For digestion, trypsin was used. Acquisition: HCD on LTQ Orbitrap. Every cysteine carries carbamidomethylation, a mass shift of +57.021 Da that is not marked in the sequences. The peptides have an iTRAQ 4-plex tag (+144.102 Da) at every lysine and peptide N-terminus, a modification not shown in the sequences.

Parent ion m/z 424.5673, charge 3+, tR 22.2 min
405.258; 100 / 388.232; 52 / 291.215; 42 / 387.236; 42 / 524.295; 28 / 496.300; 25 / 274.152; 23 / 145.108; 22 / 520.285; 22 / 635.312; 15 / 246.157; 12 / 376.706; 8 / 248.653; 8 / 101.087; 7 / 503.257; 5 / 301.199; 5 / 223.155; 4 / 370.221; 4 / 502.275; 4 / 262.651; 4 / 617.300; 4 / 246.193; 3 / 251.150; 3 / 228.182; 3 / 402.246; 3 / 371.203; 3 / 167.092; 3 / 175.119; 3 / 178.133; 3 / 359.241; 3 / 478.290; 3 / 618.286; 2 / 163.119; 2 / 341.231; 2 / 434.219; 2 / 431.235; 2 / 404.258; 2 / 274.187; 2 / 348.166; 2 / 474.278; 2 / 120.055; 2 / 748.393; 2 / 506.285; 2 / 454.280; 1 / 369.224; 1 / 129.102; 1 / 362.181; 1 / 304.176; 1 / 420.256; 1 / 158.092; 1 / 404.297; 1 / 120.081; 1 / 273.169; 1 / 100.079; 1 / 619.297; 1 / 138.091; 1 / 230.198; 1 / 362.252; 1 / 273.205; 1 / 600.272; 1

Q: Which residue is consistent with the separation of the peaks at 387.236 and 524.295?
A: A difference of 137.059 is observed; it matches histidine (H), residue mass 137.059.

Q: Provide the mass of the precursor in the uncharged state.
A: 1270.680 Da, from (m/z − 1.00728) × 3.

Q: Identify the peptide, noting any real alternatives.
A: ELHLDN[+0.9840]NK
Confidence: 98%
Other contenders: -

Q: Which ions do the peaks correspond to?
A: [(145.11, "intact tag"), (223.16, "int LH-CO"), (246.16, "a1"), (251.15, "int LH"), (262.65, "b3^2+"), (273.21, "y1-H2O"), (274.15, "b1"), (274.19, "y1-NH3"), (291.22, "y1"), (359.24, "a2"), (369.22, "b2-H2O"), (376.71, "b5^2+"), (387.24, "b2"), (388.23, "y2-NH3"), (405.26, "y2"), (434.22, "b6^2+"), (496.30, "a3"), (502.28, "y3-H2O"), (503.26, "y3-NH3"), (506.29, "b3-H2O"), (520.29, "y3"), (524.30, "b3"), (617.30, "y4-H2O"), (618.29, "y4-NH3"), (635.31, "y4"), (748.39, "y5")]

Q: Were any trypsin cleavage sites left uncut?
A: Missed sites: 0.

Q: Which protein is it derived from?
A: Biglycan (BGN, P21810), residues 281 to 288; it is shared, with other genes numbering 1.

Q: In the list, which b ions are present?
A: b1, b2, b3, b5 and b6.

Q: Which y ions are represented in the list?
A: y1, y2, y3, y4 and y5.